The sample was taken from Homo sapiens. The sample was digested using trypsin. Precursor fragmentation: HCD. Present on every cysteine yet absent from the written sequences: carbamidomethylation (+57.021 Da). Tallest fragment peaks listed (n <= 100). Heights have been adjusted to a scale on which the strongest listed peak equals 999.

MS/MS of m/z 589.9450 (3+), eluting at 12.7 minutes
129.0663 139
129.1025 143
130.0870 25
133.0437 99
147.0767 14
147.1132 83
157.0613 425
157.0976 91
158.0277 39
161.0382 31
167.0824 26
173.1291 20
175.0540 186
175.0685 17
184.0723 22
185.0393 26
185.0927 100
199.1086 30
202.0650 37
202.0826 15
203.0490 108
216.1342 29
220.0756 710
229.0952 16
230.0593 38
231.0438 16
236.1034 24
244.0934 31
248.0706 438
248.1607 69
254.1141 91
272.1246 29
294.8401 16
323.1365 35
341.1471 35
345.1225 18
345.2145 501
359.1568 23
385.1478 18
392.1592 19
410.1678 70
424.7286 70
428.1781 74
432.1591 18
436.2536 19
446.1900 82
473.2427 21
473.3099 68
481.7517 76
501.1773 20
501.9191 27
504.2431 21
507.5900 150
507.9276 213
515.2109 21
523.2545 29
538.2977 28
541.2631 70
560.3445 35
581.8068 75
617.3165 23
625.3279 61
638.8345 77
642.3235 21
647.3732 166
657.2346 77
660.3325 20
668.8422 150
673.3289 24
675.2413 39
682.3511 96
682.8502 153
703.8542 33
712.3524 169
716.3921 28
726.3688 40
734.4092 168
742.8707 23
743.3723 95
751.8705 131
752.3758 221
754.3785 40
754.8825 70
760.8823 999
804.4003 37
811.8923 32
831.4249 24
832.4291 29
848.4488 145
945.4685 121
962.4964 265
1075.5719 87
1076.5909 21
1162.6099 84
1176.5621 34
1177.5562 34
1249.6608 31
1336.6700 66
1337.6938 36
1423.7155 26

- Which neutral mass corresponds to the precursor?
  From (m/z − 1.00728) × 3 we get 1766.813 Da.

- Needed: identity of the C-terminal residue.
  Lysine, written K.

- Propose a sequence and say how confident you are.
  #1 CSPSSSSINNSSSKPTK	very high, 99%

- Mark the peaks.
  129.1025	y1-H2O+
130.0870	y1-NH3+
133.0437	a1+
147.1132	y1+
157.0976	int(SP-CO)
167.0824	int(SP-H2O)
184.0723	int(NS-H2O)
185.0927	int(SP)
199.1086	int(PT)
202.0826	int(NS)
216.1342	int(SK)
220.0756	a2+
229.0952	int(NN)
230.0593	b2-H2O+
248.0706	b2+
248.1607	y2+
254.1141	int(SPS-H2O)
272.1246	int(SPS)
345.1225	b3+
345.2145	y3+
359.1568	int(SPSS)
424.7286	y8++
432.1591	b4+
446.1900	int(PSSSS)
473.2427	y9-NH3++
473.3099	y4+
481.7517	y9++
501.1773	b5-H2O+
507.5900	y15+++
507.9276	y15+++ isotope
538.2977	y10++
560.3445	y5+
581.8068	y11++
625.3279	y12++
647.3732	y6+
660.3325	y13-NH3++
668.8422	y13++
675.2413	b7-H2O+
703.8542	y14-NH3++
712.3524	y14++
716.3921	y7-H2O+
734.4092	y7+
751.8705	y15-H2O++
752.3758	y15-NH3++
760.8823	y15++
804.4003	y16++
831.4249	y8-NH3+
848.4488	y8+
945.4685	y9-NH3+
962.4964	y9+
1075.5719	y10+
1162.6099	y11+
1249.6608	y12+
1336.6700	y13+
1423.7155	y14+